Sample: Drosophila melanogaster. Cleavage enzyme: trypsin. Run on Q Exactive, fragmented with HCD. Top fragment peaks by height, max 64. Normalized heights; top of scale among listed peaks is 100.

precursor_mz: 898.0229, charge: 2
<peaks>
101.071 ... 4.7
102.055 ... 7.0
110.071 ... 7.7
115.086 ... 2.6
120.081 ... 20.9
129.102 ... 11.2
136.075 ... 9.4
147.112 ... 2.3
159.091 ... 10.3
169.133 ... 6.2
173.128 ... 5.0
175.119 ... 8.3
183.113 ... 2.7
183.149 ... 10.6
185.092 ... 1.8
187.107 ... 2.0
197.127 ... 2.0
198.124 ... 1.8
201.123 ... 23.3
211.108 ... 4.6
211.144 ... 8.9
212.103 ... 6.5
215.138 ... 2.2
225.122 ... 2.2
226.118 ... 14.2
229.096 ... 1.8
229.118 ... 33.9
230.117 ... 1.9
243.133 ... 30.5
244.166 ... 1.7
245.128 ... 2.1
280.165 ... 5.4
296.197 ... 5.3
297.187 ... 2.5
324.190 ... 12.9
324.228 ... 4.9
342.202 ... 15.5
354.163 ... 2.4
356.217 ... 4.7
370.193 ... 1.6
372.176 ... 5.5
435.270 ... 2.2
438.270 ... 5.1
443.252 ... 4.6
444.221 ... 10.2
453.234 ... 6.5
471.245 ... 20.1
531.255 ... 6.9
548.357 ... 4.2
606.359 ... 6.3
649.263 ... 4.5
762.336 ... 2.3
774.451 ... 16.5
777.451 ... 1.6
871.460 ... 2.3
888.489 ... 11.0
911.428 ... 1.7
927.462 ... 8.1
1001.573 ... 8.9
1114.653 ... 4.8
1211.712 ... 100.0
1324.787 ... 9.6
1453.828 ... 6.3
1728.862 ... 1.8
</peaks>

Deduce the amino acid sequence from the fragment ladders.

Neutral mass 1794.031 Da (precursor m/z 898.0229, 2+).

y-ion ladder, read starting at the C-terminus, from H2O plus a proton (19.018):
y1 175.119: +156.101 = R
y3 435.270: +260.151 = a gap, perhaps F + L/I
y4 548.357: +113.087 = L/I
y6 774.451: +226.094 = a gap, perhaps E + P
y7 888.489: +114.038 = N
y8 1001.573: +113.084 = L/I
y9 1114.653: +113.080 = L/I
y10 1211.712: +97.059 = P
y11 1324.787: +113.075 = L/I
y12 1453.828: +129.041 = E
MH+ - last y ion: 341.21 = an unresolved gap

With a proton (1.007) as the starting point, the b ladder from the N-terminus reads:
b2 229.118: +228.111 = a gap, perhaps D + L/I, or E + V, or M + P
b3 342.202: +113.084 = L/I
b4 471.245: +129.043 = E

Result: [228.111 Da]LELPLLN[226.094 Da]L[260.151 Da]R, incomplete where a mass is shown. Mass does not tell L from I, so L stands for either.

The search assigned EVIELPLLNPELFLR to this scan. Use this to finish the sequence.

EV weighs 228.111, for the gap of 228.111.
PE weighs 226.095, for the gap of 226.094.
FL weighs 260.152, for the gap of 260.151.
Its calculated mass is 1794.029 Da, and the precursor gives 1794.031.

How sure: 99%
Identified fragments: {"a1": 102.055, "F immonium": 120.081, "y1": 175.119, "int. LP-CO": 183.149, "a2": 201.123, "b2-H2O": 211.108, "int. LP": 211.144, "int. NP": 212.103, "int. IE-CO": 215.138, "int. IE-H2O": 225.122, "b2": 229.118, "int. IE": 243.133, "b3-H2O": 324.190, "int. LPL": 324.228, "b3": 342.202, "int. IEL": 356.217, "y3": 435.270, "int. PLLN": 438.270, "a4": 443.252, "b4-H2O": 453.234, "b4": 471.245, "y4": 548.357, "y10++": 606.359, "y6": 774.451, "y7-NH3": 871.460, "y7": 888.489, "y8": 1001.573, "y9": 1114.653, "y10": 1211.712, "y11": 1324.787, "y12": 1453.828}